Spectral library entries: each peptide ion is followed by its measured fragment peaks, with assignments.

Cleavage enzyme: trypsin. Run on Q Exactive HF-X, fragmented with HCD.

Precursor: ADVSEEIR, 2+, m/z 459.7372
	101.073 5
	102.057 4 [imm. E]
	110.073 5
	120.083 5
	129.104 36
	130.088 10
	136.078 8
	141.068 20
	141.104 6
	143.120 43
	147.115 18
	159.079 18 [a2]
	166.116 11
	171.115 11
	175.121 28 [y1]
	183.115 4
	185.167 86
	187.074 26 [b2]
	187.110 14
	212.107 6
	213.163 24
	228.138 6
	234.148 4
	260.200 4
	286.144 5 [b3]
	288.207 20 [y2]
	300.933 5
	305.186 8
	329.150 5
	331.224 15
	341.150 5
	343.164 5
	368.160 6
	369.143 7
	386.172 6
	394.202 7
	402.714 43
	417.254 9 [y3]
	418.270 4
	429.226 5
	430.734 7
	438.234 53
	451.223 18 [prec-17^2+]
	474.203 10
	479.242 12
	485.278 4
	487.755 44
	502.306 6
	524.265 18
	535.786 7
	544.298 51
	546.297 25 [y4]
	593.834 22
	615.317 5 [y5-18]
	617.333 14
	633.328 100 [y5]
	689.384 7
	714.358 4
	732.398 37 [y6]
	745.438 7
	746.422 7
	747.412 20
	847.425 10 [y7]
	860.458 17
Reliability: 0.99

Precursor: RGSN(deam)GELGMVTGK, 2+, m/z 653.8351
	102.057 12 [imm. E]
	104.055 19 [imm. M]
	110.073 13
	120.083 28
	129.104 47 [y1-18]
	130.088 23 [y1-17]
	136.078 18
	147.115 39 [y1]
	155.083 9
	169.099 7
	169.136 10
	171.115 9 [internal-LG]
	173.094 36
	175.121 13
	186.126 18 [y2-18]
	199.110 8
	201.090 36
	204.137 69 [y2]
	266.164 7
	284.176 18
	294.184 16
	300.943 7
	305.186 92 [y3]
	319.177 16
	354.693 8
	365.223 17
	386.688 8 [b8^2+]
	404.256 19 [y4]
	413.223 7
	416.194 100 [b4]
	428.291 26
	510.274 32
	536.800 28
	537.301 30
	552.269 8 [b11^2+]
	592.324 9 [y6]
	602.259 13 [b6]
	611.335 10
	636.355 9
	637.336 7
	644.827 15 [prec-18^2+]
	645.328 23 [prec-18^2+ isotope]
	646.318 16
	666.281 7
	674.292 7
	674.790 13
	690.370 7
	708.378 31
	715.345 9 [b7]
	730.837 7
	731.333 13
	772.367 32 [b8]
	779.414 15
	875.417 8 [a9]
	891.472 40 [y9]
	903.411 48 [b9]
	974.488 21 [a10]
	975.507 23
	976.536 18
	1002.479 37 [b10]
	1072.596 14
	1103.530 19 [b11]
	1160.544 10 [b12]
	1178.547 7
Reliability: 0.99

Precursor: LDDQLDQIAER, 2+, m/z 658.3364
	101.073 6 [imm. Q]
	104.055 6
	110.073 8
	120.083 11
	129.104 22
	130.088 7
	133.063 9
	136.077 11
	143.120 6
	147.115 18
	157.136 14 [internal-IA-28]
	171.115 6
	175.122 48 [y1]
	183.116 15
	185.131 5 [internal-IA]
	185.168 6
	187.146 6
	199.183 20
	201.126 25 [a2]
	215.142 10
	227.179 35
	228.137 9
	229.121 40 [b2]
	231.064 6 [internal-DD]
	234.148 8
	243.137 13
	244.096 30 [internal-DQ]
	262.143 11
	286.152 16 [y2-18]
	304.165 16 [y2]
	319.165 47
	340.265 6
	343.165 6
	344.149 21 [b3]
	357.182 10 [internal-DQL]
	359.124 18 [internal-DDQ]
	361.176 21
	375.204 50 [y3]
	399.237 25
	416.267 56
	432.251 90
	438.213 10
	455.177 8
	472.210 24 [b4]
	488.290 21 [y4]
	509.250 8
	512.316 10
	540.274 7
	545.342 10
	585.294 7 [b5]
	599.323 8 [y5-17]
	616.350 41 [y5]
	635.801 8
	640.407 10
	641.378 17
	671.381 12
	714.349 6 [y6-17]
	731.378 100 [y6]
	779.440 9
	844.464 66 [y7]
	955.498 10 [y8-17]
	972.525 16 [y8]
	1087.552 28 [y9]
	1202.582 24 [y10]
Reliability: 0.99

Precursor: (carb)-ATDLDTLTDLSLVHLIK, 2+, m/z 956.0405
	103.069 9
	109.140 9
	115.052 21 [b1]
	117.430 10
	120.083 24
	129.104 33 [y1-18]
	133.088 37
	147.115 23 [y1]
	155.071 9
	163.082 9
	177.115 24
	200.727 10
	216.102 10 [b2]
	216.962 31
	217.085 17 [internal-TD]
	247.846 9
	251.155 9 [internal-HL]
	260.200 16 [y2]
	288.119 13
	295.145 10
	300.941 49
	312.160 19
	313.118 55 [b3-18]
	331.129 100 [b3]
	339.998 11
	362.162 11
	373.285 19 [y3]
	416.221 22 [a4]
	418.864 24
	418.922 20
	444.216 48 [b4]
	445.203 38
	446.196 10
	473.331 9
	474.964 11
	509.360 10
	510.348 63 [y4]
	514.309 10
	528.237 14
	546.242 9
	559.245 14 [b5]
	609.410 14 [y5]
	642.281 38 [b6-18]
	660.288 29 [b6]
	676.920 13 [y12^2+]
	722.511 13 [y6]
	755.356 15 [b7-18]
	809.534 19 [y7]
	922.616 16 [y8]
	923.625 16 [y8 isotope]
	943.003 14
	948.009 34
	948.489 25
	969.991 12
	1037.642 31 [y9]
	1121.591 16
	1138.701 95 [y10]
	1165.094 11
	1251.778 29 [y11]
	1322.748 12
	1352.809 25 [y12]
	1467.845 27 [y13]
	1468.825 28
Reliability: 0.90